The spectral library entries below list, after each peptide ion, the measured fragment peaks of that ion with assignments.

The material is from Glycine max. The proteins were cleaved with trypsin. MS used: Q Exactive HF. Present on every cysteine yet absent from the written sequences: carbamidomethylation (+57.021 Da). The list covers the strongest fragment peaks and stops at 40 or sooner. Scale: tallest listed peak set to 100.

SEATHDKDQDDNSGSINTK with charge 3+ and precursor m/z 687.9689
	147.112 (23) (y1+)
	154.049 (14)
	171.076 (20)
	189.086 (91) (a2+)
	216.098 (10) (internal-NT)
	217.082 (100) (b2+)
	230.150 (12) (y2-H2O+)
	239.113 (12) (internal-TH)
	248.160 (40) (y2+)
	253.093 (16) (internal-HD)
	288.119 (26) (b3+)
	344.193 (10) (y3-H2O+)
	345.175 (23) (y3-NH3+)
	362.202 (46) (y3+)
	425.178 (12) (internal-ATHD)
	451.205 (5)
	456.200 (8)
	475.286 (17) (y4+)
	526.228 (11) (b5+)
	562.317 (19) (y5+)
	564.236 (14) (b10++)
	610.277 (5)
	619.341 (60) (y6+)
	621.749 (15) (b11++)
	641.247 (19) (b6+)
	682.298 (10) (prec-NH3+++)
	706.371 (45) (y7+)
	769.352 (11) (b7+)
	785.801 (10) (b15-NH3++)
	803.396 (10) (y8-NH3+)
	820.415 (31) (y8+)
	821.408 (13)
	828.868 (9)
	837.373 (12) (y15++)
	837.874 (15) (y15++ M+1)
	884.374 (13) (b8+)
	887.895 (14) (y16++)
	923.913 (10)
	935.444 (16) (y9+)
	1050.465 (13) (y10+)
Posterior probability: 99%

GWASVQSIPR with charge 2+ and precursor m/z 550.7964
	85.040 (11)
	86.097 (100) (Imm-L/I)
	120.081 (5)
	129.102 (8)
	130.065 (16)
	130.086 (5)
	132.081 (36)
	147.113 (12)
	159.092 (8) (Imm-W)
	173.056 (6)
	175.119 (7) (y1+)
	187.087 (24)
	198.087 (11)
	199.180 (6)
	216.113 (46) (a2+)
	225.043 (5)
	228.134 (6) (internal-VQ)
	239.095 (8)
	240.134 (13) (internal-ASV-H2O)
	244.108 (59) (b2+)
	255.145 (12) (y2-NH3+)
	258.145 (10) (internal-ASV)
	272.171 (23) (y2+)
	276.155 (5)
	286.140 (27)
	315.140 (7)
	353.217 (5)
	357.176 (6)
	377.203 (18)
	472.287 (17) (y4+)
	533.292 (21)
	583.323 (5) (y5-NH3+)
	600.346 (26) (y5+)
	632.360 (18)
	699.415 (15) (y6+)
	703.398 (34)
	704.393 (5)
	786.446 (39) (y7+)
	816.484 (10)
	857.483 (46) (y8+)
Posterior probability: 99%